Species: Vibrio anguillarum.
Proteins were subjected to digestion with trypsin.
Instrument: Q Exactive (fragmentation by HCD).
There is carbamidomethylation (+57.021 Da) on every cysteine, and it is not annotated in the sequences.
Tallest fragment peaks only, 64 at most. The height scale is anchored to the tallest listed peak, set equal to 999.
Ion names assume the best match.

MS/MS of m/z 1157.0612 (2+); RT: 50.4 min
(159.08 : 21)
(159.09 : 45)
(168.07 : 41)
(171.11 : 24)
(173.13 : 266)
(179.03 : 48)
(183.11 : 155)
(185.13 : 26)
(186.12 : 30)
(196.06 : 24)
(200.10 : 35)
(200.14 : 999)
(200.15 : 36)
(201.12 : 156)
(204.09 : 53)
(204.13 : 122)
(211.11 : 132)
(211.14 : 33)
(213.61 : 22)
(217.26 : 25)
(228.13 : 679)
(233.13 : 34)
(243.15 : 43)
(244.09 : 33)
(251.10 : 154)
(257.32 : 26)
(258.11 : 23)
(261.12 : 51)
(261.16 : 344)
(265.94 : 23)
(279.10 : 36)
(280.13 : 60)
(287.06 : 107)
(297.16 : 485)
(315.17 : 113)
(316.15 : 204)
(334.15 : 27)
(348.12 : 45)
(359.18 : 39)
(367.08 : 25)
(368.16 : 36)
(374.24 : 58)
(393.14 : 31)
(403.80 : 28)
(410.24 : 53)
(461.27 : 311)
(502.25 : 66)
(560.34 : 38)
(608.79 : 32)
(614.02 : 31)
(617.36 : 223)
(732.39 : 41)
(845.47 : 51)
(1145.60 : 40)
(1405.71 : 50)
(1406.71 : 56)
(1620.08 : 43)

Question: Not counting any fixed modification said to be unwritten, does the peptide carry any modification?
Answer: None.

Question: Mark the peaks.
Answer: 159.09 imm. W | 171.11 internal LG | 173.13 internal IS-CO | 183.11 internal IS-H2O | 186.12 y2-H2O | 200.14 a2 | 201.12 internal IS | 204.13 y2 | 211.11 b2-NH3 | 228.13 b2 | 233.13 internal PY-CO | 243.15 y3-H2O | 251.10 internal YS | 261.12 internal PY | 261.16 y3 | 279.10 internal DY | 297.16 b3-H2O | 315.17 b3 | 316.15 internal SLD | 374.24 y4 | 410.24 b4-H2O | 461.27 y5 | 560.34 y6 | 617.36 y7 | 732.39 y8 | 845.47 y9 | 1145.60 y11 | 1405.71 y13 | 1406.71 y13 M+1

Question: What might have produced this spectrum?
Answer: NISLDYSDPYWNLDGVSLGGK 99%

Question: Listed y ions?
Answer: y2, y3, y4, y5, y6, y7, y8, y9, y11 and y13.